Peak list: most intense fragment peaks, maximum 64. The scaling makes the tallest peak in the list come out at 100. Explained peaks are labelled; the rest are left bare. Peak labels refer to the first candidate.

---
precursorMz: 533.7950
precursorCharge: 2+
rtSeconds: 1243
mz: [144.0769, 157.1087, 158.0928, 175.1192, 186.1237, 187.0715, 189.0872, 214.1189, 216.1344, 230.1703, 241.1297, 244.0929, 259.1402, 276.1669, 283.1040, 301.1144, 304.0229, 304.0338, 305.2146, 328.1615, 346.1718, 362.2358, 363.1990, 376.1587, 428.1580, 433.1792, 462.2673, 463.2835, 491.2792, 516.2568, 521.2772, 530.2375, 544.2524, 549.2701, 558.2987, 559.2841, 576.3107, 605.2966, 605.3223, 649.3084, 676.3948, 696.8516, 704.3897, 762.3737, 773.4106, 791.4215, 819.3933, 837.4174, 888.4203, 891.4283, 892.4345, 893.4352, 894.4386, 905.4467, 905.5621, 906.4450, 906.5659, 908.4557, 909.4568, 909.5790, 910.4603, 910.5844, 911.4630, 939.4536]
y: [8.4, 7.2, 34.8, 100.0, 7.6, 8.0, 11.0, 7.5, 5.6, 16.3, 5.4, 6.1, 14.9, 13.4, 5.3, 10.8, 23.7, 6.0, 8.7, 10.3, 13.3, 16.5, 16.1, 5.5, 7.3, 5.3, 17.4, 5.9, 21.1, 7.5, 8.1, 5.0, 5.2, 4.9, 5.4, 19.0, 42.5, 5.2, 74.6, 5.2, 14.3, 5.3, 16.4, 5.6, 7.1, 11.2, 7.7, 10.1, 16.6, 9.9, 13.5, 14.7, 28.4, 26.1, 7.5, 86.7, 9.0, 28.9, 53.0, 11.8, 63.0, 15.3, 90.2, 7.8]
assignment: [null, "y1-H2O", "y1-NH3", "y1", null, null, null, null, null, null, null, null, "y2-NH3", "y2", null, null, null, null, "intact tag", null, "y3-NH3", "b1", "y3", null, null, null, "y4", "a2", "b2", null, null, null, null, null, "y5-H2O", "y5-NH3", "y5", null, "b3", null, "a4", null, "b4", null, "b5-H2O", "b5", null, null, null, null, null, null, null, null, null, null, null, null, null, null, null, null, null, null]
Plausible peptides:
1. [TMTpro]-GENVSTR: 99%
Elemental formula: C37[13C]7H76N12[15N]2O16
Calculated monoisotopic mass: 1065.5739 Da
Error: +1.4 ppm
Matched intensity: 40%
Cleavages seen: 6 of 6
Organism: Rattus norvegicus

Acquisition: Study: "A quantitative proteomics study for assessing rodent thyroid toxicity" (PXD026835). In terms of species, the sample is from Rattus norvegicus. Conditions of this sample: strain: Wistar (RjHan:WI), male; material: liver; fraction: 1. Peptides were produced with trypsin as the protease. Acquisition: HCD on Q Exactive HF.